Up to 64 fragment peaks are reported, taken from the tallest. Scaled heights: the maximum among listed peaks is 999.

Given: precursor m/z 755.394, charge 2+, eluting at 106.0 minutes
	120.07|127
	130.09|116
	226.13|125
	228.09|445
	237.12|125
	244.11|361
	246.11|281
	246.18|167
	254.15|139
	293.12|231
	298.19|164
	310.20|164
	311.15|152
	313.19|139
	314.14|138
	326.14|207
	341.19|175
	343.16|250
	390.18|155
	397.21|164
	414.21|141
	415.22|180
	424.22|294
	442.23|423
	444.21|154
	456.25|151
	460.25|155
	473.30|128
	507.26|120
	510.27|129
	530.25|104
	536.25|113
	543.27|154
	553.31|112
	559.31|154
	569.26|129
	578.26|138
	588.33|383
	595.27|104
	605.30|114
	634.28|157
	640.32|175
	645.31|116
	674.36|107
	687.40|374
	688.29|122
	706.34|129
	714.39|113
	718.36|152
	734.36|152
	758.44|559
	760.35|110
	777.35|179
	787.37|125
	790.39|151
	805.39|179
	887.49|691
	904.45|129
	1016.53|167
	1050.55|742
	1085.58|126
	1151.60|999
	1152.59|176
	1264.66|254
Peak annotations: 130.09: y1-NH3+, 228.09: b3-H2O+, 246.11: b3+, 246.18: y2+, 293.12: YE internal, 343.16: VDQ internal, 442.23: b5-H2O+, 460.25: b5+, 473.30: y4+, 588.33: y5+, 605.30: b6-H2O+, 674.36: y12-H2O++, 687.40: y6+, 758.44: y7+, 805.39: b8-H2O+, 887.49: y8+, 904.45: b9-H2O+, 1050.55: y9+, 1151.60: y10+, 1264.66: y11+
Best match: SGTLTYEAVDQVVK
Confidence in the match: 99%
Not ruled out: -
Mods: none | Chemical formula: C66H108N16O24 | Theoretical neutral mass: 1508.7722 Da | Share of listed intensity explained: 50% | Backbone bonds with an ion: 9 of 13 | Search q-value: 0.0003 | Order taken from the database: S1-T3, Q11-V12, V13-K14

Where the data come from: Protease: trypsin. Data acquired on TripleTOF 5600.